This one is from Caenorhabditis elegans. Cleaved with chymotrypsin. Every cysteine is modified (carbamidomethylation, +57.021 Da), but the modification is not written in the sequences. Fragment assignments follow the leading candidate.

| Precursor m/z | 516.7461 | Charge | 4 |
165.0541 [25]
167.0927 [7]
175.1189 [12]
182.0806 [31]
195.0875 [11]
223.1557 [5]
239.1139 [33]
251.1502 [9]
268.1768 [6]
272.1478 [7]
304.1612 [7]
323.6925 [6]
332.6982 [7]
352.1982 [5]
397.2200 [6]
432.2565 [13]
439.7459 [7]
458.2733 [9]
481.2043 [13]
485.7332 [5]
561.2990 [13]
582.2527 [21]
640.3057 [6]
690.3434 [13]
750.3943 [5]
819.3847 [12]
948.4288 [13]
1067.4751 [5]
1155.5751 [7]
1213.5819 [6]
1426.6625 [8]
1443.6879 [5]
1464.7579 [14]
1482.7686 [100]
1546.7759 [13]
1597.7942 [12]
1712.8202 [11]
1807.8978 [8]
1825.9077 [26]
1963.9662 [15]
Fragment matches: 182.08 y1, 640.31 b6, 485.73 b9^2, 1426.66 b13, 1067.48 b10-NH3
Proposed peptide: KAHSTDSKDNVENKAADAY (prob. 60%)